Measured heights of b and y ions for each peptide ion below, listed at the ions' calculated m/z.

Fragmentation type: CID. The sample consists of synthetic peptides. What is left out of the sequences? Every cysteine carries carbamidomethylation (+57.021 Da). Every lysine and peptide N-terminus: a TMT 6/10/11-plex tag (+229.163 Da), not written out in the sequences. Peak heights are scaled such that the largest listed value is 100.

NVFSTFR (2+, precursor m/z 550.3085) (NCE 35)
175.119 , 42.0 [y1]
322.187 , 13.0 [y2]
344.213 , 67.0 [b1]
423.235 , 10.0 [y3]
443.282 , 75.0 [b2]
510.267 , 22.0 [y4]
590.350 , 76.0 [b3]
657.336 , 73.0 [y5]
677.382 , 63.0 [b4]
756.404 , 55.0 [y6]
778.430 , 100.0 [b5]
925.498 , 59.0 [b6]

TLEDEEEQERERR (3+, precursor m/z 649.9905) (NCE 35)
230.635 , 4.3 [y3++]
308.686 , 4.3 [y4++]
331.218 , 5.3 [b1]
437.236 , 8.5 [y6++]
460.263 , 2.1 [y3]
501.757 , 8.5 [y7++]
566.279 , 10.6 [y8++]
573.345 , 7.4 [b3]
616.364 , 4.3 [y4]
630.800 , 55.3 [y9++]
688.371 , 39.4 [b4]
745.406 , 12.8 [y5]
809.376 , 29.8 [y12++]
817.414 , 17.0 [b5]
873.465 , 2.1 [y6]
887.426 , 100.0 [b12++]
946.457 , 10.6 [b6]
1075.499 , 5.3 [b7]
1203.558 , 1.1 [b8]
1332.600 , 5.3 [b9]

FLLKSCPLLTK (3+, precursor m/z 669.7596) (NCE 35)
376.276 , 33.0 [y1]
377.239 , 17.0 [b1]
400.776 , 2.0 [y5++]
477.323 , 38.0 [y2]
480.791 , 16.0 [y6++]
490.323 , 19.0 [b2]
524.307 , 11.0 [y7++]
590.407 , 46.0 [y3]
603.407 , 18.0 [b3]
604.367 , 67.0 [b6++]
652.894 , 100.0 [b7++]
702.936 , 50.0 [y8++]
703.492 , 15.0 [y4]
709.436 , 27.0 [b8++]
759.478 , 55.0 [y9++]
765.978 , 21.0 [b9++]
800.544 , 38.0 [y5]
816.020 , 42.0 [y10++]
816.502 , 28.0 [b10++]
960.665 , 6.0 [b4]
1047.697 , 7.0 [b5]
1207.727 , 3.0 [b6]

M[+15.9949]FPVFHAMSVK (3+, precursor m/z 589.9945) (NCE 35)
376.276 , 28.0 [y1]
377.206 , 8.0 [b1]
451.260 , 18.0 [y6++]
475.344 , 19.0 [y2]
502.765 , 89.0 [b6++]
524.274 , 10.0 [b2]
538.283 , 100.0 [b7++]
562.376 , 53.0 [y3]
574.328 , 3.0 [y8++]
603.804 , 16.0 [b8++]
622.855 , 2.0 [y9++]
647.320 , 14.0 [b9++]
693.417 , 53.0 [y4]
696.854 , 5.0 [b10++]
720.395 , 10.0 [b4]
764.454 , 37.0 [y5]
867.464 , 25.0 [b5]
901.513 , 2.0 [y6]
1004.523 , 1.0 [b6]

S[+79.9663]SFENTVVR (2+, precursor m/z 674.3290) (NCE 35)
274.187 , 8.0 [y2]
359.198 , 1.0 [y6++]
373.256 , 11.0 [y3]
397.169 , 32.0 [b1]
474.303 , 22.0 [y4]
484.201 , 3.0 [b2]
588.346 , 75.0 [y5]
631.269 , 17.0 [b3]
717.389 , 29.0 [y6]
760.312 , 41.0 [b4]
864.457 , 30.0 [y7]
874.355 , 19.0 [b5]
951.489 , 100.0 [y8]
975.402 , 8.0 [b6]
1074.471 , 30.0 [b7]
1173.539 , 29.0 [b8]

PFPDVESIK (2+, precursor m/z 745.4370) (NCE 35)
327.223 , 1.0 [b1]
376.276 , 30.0 [y1]
474.291 , 50.0 [b2]
489.360 , 10.0 [y2]
508.795 , 1.0 [y7++]
571.344 , 1.0 [b3]
576.392 , 40.0 [y3]
686.371 , 100.0 [b4]
705.434 , 15.0 [y4]
785.440 , 10.0 [b5]
804.503 , 89.0 [y5]
914.482 , 27.0 [b6]
919.530 , 5.0 [y6]
1001.514 , 11.0 [b7]
1016.583 , 93.0 [y7]
1114.598 , 11.0 [b8]
1163.651 , 9.0 [y8]

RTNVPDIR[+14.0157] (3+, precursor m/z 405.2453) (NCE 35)
189.135 , 4.0 [y1]
257.653 , 4.0 [y4++]
301.185 , 4.0 [b3++]
302.219 , 37.0 [y2]
350.719 , 3.0 [b4++]
386.271 , 1.0 [b1]
399.245 , 2.0 [b5++]
417.246 , 2.0 [y3]
456.759 , 100.0 [b6++]
513.301 , 3.0 [b7++]
514.298 , 14.0 [y4]